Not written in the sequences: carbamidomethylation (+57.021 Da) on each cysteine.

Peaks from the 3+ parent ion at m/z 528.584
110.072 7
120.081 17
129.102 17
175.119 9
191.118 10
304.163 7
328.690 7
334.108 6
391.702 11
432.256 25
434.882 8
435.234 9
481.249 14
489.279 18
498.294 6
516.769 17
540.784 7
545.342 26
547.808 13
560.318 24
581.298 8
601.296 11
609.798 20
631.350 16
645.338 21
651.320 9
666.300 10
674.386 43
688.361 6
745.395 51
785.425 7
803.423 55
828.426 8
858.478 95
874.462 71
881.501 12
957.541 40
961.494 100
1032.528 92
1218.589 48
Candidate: FAM(ox)GEASAEELKER
Conf.: almost certain
Mods: oxidation on M3
Chemical formula: C66H106N18O25S
Theoretical neutral mass: 1582.7297 Da
Matched intensity: 60%
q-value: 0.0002
Protein match: STI1 domain-containing protein (PPAR00522_LOCUS22116, A0A7S0VN33)
Observed mass: 1582.730 Da
Residues whose order the peaks leave open: F1-M3
Identified fragments: 120.081 is immonium F, 175.119 is y1, 191.118 is a2, 304.163 is y2, 328.690 is y5-H2O++, 334.108 is M(ox)GE internal, 432.256 is y3, 481.249 is y8++, 516.769 is y9++, 545.342 is y4, 581.298 is y10++, 601.296 is y11-NH3++, 609.798 is y11++, 674.386 is y5, 785.425 is y6-H2O, 803.423 is y6, 874.462 is y7, 961.494 is y8, 1032.528 is y9, 1218.589 is y11

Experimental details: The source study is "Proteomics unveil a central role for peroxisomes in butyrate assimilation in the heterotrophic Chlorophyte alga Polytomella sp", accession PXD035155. Biological source: Polytomella sp. SAG 198.80. Conditions of this sample: strain: SAG 198.80; material: cells; medium: HAP medium with acetate (1 gC/L); time: exponential growth phase. The proteins underwent trypsin digestion. Which instrument? Q Exactive HF.